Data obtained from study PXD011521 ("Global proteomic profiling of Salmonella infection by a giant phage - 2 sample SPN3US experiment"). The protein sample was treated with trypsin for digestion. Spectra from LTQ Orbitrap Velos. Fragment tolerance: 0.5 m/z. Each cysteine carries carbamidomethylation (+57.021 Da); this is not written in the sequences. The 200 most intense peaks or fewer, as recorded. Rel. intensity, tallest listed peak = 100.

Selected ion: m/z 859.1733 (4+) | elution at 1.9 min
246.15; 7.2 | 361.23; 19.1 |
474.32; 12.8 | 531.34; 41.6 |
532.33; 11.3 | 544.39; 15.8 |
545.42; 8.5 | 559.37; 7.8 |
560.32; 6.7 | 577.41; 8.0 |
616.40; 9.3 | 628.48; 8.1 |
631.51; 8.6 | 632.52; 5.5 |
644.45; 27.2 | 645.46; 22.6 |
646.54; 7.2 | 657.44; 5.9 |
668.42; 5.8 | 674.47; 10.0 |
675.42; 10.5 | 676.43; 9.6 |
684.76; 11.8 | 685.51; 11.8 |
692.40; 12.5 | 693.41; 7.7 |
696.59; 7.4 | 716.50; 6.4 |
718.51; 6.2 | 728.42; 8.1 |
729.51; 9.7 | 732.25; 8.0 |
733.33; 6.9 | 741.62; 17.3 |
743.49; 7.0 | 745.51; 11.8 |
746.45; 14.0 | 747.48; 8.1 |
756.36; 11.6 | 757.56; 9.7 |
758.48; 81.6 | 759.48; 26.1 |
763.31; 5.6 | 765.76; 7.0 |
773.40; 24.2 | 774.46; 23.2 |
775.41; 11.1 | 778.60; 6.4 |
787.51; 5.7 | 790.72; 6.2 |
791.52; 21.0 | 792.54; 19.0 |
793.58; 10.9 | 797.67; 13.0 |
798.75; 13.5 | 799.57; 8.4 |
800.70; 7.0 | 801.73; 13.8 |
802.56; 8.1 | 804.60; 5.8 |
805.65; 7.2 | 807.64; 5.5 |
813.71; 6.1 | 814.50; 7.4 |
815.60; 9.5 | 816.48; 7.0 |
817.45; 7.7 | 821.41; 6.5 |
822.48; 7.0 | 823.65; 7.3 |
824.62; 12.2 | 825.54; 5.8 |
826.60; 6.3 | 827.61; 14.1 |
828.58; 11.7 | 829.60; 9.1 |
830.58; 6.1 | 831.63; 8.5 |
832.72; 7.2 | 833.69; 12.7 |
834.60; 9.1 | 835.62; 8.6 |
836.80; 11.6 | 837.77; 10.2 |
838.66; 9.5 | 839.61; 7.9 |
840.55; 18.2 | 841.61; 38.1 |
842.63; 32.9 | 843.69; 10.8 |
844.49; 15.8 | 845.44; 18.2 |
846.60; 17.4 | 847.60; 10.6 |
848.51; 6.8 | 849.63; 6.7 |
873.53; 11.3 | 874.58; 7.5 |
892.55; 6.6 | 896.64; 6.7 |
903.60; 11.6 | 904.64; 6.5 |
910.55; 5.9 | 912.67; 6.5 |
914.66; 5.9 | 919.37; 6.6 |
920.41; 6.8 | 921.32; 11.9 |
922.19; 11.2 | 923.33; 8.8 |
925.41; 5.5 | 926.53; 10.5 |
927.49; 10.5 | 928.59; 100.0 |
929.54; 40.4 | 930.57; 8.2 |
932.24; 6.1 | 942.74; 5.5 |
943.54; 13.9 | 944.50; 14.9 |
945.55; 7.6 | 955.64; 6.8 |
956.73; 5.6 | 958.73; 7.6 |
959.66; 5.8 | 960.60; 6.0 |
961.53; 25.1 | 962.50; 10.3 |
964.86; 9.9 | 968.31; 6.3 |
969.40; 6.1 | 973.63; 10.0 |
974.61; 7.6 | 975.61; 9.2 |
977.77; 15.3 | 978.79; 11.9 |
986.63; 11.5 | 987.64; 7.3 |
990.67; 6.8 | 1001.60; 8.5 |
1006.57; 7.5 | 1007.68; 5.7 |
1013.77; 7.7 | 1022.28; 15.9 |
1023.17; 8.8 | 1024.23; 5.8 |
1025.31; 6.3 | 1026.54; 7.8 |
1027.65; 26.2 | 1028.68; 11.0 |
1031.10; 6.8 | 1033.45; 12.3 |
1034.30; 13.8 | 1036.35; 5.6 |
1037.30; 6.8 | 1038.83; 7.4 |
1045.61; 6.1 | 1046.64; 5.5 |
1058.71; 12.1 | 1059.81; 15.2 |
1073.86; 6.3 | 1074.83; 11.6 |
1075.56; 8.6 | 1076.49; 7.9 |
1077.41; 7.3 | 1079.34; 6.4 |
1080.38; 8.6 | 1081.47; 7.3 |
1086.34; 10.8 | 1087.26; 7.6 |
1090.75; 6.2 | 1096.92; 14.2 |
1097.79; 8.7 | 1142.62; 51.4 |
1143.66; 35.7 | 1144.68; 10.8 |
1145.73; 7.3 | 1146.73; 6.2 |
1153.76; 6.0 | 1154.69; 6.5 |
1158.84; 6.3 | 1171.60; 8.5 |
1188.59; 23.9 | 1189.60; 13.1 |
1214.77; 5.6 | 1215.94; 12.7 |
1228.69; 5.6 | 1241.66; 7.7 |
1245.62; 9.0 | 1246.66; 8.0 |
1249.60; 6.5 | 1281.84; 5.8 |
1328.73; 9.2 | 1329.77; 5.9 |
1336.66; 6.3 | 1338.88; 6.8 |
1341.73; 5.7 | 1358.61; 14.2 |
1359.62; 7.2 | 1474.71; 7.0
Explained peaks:
| m/z | ion |
|---|---|
| 544.39 | y(5) |
| 758.48 | y(7) |
| 873.53 | y(8) |
| 1001.60 | y(9) |
| 841.61 | b(8) |
| 921.32 | b(17)(2+) |
| 986.63 | b(18)(2+) |
| 1022.28 | b(19)(2+) |
| 1086.34 | b(20)(2+) |
| 628.48 | b(12)(2+) or y(6)-17 |
| 741.62 | b(14)(2+) or y(7)-17 |
| 759.48 | y(7) M+1 |
| 874.58 | y(8) M+1 |
Leading candidate: DVPGHTSFTNAQLLDIMMAQDFQDLTGQVIK
Assignment confidence: 0.99
Other possibilities: none
Modifications: none
Precursor mass error: -1.5 ppm
Share of listed intensity explained: 12%
Order taken from the database: D1-F8, T9-M17, D21-F22, L25-T26, G27-K31